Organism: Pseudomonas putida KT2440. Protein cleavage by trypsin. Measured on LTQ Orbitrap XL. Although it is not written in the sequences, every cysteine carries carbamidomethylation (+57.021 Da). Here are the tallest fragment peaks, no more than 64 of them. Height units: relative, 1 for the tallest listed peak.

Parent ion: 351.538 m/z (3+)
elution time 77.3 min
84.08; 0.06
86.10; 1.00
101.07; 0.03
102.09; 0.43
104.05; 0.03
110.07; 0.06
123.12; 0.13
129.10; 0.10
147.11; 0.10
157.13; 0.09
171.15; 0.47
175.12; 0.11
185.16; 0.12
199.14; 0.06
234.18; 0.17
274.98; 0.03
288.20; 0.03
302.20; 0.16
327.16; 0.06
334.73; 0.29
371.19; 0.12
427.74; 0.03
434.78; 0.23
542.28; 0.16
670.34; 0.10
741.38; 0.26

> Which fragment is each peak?
  86.10 Imm-L/I
  101.07 Imm-Q
  104.05 Imm-M
  110.07 Imm-H
  171.15 a2
  175.12 y1
  199.14 b2
  327.16 y5-17^2
  371.19 y6^2
  427.74 y7^2
  542.28 y4
  670.34 y5
  741.38 y6

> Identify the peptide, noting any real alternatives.
VVIAQMHVR, very strong, 99%

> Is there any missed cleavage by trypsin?
No missed sites.

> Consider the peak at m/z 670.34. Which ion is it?
At m/z 670.34: y5, corresponding to the last 5 residues (QMHVR), charge 1+.